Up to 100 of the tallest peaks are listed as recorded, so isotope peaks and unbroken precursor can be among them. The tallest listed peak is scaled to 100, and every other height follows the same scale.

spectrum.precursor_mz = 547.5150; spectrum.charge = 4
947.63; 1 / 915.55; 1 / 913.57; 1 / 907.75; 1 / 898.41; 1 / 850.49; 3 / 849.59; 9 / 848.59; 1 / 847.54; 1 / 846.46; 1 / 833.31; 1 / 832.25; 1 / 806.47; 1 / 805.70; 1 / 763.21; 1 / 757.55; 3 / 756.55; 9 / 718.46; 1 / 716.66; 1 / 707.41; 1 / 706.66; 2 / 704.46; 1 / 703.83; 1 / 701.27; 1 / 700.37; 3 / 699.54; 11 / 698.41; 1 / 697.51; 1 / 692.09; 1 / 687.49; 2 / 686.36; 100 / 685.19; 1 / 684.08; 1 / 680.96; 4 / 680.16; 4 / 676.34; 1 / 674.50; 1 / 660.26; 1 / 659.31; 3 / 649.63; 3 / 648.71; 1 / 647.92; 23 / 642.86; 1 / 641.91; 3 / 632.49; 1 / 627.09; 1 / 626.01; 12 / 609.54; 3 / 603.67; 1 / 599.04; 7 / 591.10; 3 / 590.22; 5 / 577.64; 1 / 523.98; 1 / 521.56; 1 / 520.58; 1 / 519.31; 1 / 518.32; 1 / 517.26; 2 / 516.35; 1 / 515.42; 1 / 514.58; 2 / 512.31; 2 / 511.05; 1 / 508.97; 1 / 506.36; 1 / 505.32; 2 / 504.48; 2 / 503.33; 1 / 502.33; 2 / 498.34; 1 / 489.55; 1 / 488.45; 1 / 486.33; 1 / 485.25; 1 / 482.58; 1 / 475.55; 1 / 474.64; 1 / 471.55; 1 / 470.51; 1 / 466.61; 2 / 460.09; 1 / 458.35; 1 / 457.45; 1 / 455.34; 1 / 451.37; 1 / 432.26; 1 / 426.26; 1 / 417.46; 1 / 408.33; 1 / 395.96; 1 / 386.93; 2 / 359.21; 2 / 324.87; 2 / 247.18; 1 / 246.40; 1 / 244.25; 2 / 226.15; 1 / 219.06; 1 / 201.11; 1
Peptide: MDDKSVNFAQERYDEIVK
Estimated confidence: firm
Not ruled out: none
PTMs: none; Elemental formula: C94H147N25O33S; Share of listed intensity explained: 59%; Bonds covered: 7 of 17; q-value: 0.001; Organism: Trypanosoma cruzi; Observed mass: 2186.031 Da
Matched peaks: 590.22 y(9)++, 626.01 y(10)++, 699.54 y(11)++, 756.55 y(12)++, 849.59 y(14)++, 609.54 y(15)+++, 686.36 y(17)+++, 659.31 b(6)-NH3+, 647.92 y(16)+++ or b(16)+++, 660.26 b(6)-NH3+ 13C

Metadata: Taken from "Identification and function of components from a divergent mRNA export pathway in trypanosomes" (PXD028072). The biological material was derived from Trypanosoma cruzi Dm28c. Affinity-purified proteins were run into 4–12% NuPAGE gel, silver-stained, excised and digested in-gel with trypsin; peptides were analysed by nano LC-MS/MS on C18 with an Orbitrap (data-dependent CID). Sample details: strain: Dm28c; genotype: wild type. The digestion used trypsin. The mass spectrometer was LTQ Orbitrap XL ETD. Fragment masses are of low resolution, good to about 0.5 m/z.